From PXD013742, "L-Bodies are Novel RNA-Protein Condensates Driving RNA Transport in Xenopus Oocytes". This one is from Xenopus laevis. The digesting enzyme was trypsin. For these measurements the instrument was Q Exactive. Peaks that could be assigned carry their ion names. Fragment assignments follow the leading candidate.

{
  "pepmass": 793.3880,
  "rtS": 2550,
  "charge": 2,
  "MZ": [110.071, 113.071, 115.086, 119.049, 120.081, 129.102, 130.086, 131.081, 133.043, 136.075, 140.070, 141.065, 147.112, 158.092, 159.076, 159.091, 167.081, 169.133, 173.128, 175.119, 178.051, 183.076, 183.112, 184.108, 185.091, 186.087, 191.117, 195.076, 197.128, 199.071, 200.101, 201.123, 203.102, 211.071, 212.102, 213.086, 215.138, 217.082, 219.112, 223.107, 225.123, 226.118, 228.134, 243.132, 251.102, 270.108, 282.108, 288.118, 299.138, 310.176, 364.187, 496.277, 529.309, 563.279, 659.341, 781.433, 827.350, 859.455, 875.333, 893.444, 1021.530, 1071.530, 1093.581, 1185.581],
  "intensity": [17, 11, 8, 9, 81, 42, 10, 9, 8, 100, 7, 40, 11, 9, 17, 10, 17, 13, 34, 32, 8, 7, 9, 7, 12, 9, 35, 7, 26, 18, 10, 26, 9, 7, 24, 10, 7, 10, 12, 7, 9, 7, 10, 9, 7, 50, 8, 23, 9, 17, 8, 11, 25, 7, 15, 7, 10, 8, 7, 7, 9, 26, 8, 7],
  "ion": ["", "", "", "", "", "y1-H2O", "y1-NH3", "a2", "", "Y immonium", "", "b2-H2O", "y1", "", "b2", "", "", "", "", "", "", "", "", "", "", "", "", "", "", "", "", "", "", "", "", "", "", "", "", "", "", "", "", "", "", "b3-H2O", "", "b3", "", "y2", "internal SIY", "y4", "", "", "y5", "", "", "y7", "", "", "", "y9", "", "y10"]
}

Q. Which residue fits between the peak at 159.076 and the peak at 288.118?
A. Observed difference: 129.042. Matching residue: glutamate (E). Residue mass: 129.043.

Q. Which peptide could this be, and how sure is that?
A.
#1 ASELNPDSIYSVYK	very high, 99%